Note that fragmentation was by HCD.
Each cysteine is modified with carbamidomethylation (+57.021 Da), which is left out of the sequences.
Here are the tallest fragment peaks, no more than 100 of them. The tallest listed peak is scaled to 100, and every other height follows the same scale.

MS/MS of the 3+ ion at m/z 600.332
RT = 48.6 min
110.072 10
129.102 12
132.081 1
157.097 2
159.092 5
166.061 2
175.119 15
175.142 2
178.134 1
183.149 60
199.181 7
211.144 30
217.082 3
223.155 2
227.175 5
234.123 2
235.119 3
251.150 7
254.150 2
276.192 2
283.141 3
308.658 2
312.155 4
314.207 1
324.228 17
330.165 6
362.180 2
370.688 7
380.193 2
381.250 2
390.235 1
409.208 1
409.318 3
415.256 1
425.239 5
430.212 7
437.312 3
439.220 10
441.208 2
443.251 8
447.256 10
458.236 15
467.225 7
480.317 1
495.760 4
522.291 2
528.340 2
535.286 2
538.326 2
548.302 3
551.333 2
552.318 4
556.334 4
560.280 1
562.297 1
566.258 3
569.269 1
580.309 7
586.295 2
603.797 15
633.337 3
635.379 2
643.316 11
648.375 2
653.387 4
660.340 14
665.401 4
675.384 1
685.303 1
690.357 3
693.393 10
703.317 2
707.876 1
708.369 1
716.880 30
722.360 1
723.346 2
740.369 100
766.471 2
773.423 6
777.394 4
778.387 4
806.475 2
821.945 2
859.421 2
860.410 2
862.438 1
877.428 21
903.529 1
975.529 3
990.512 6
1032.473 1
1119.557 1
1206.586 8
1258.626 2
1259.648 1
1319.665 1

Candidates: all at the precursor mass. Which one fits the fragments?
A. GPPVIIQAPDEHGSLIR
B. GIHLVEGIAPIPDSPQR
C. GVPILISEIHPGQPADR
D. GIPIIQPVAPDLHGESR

C; GVPILISEIHPGQPADR. b and y ions matched to peaks: 1 for A, 1 for B, 22 for C and 2 for D.

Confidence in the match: almost certain, 99%
Peak assignments: 175.119 y1; 458.236 y4; 586.295 y5; 643.316 y6; 740.369 y7; 370.688 y7^2; 877.428 y8; 439.220 y8^2; 990.512 y9; 495.760 y9^2; 1119.557 y10; 560.280 y10^2; 1206.586 y11; 603.797 y11^2; 1319.665 y12; 660.340 y12^2; 716.880 y13^2; 773.423 y14^2; 821.945 y15^2; 548.302 y15^3; 157.097 b2; 254.150 b3; 480.317 b5; 441.208 y4-NH3; 569.269 y5-NH3; 722.360 y7-H2O; 723.346 y7-NH3; 859.421 y8-H2O; 430.212 y8-H2O^2; 707.876 y13-H2O^2; 708.369 y13-NH3^2; 129.102 a2; 183.149 int PI-CO; 199.181 int IL-CO; 211.144 int PI; 217.082 int SE; 223.155 int IH-CO; 227.175 int IL; 235.119 int HP; 251.150 int IH; 283.141 int PGQ; 312.155 int ISE-H2O; 314.207 int LIS; 324.228 int PIL; 330.165 int ISE; 362.180 int EIH-H2O; 380.193 int EIH; 437.312 int PILI; 443.251 int LISE; 467.225 int SEIH; 566.258 int PGQPAD; 653.387 int PILISE; 110.072 imm(H)